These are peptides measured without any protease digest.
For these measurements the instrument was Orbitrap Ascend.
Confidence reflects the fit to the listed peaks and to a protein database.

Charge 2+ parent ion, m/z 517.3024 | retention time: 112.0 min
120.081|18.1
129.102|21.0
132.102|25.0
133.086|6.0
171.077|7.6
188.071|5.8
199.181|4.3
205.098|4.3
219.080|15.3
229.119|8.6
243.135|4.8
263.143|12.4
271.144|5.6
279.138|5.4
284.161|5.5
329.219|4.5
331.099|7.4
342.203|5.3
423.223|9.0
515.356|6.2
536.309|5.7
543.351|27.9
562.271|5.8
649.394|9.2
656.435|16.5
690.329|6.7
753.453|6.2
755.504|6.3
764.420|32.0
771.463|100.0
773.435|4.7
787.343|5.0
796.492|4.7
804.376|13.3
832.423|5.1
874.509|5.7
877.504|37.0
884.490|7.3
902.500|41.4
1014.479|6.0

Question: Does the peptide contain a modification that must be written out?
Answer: Modifications to report: none.

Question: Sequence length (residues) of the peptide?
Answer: Its length is 9 residues.

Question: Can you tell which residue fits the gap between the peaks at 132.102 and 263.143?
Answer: The difference is 131.041, which corresponds to methionine (M), residue mass 131.040.

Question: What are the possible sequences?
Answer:
* KLSTIIDML [99%]

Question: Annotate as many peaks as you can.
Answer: 132.102: y1, 229.119: int(ID), 263.143: y2, 329.219: b3, 342.203: int(IID), 515.356: a5, 543.351: b5, 656.435: b6, 753.453: b7-H2O, 771.463: b7, 874.509: a8, 884.490: b8-H2O, 902.500: b8
Probably co-isolated: GVIDLIFEK [z=2] - 423.223: y3, 536.309: y4, 649.394: y5, 764.420: y6, 877.504: y7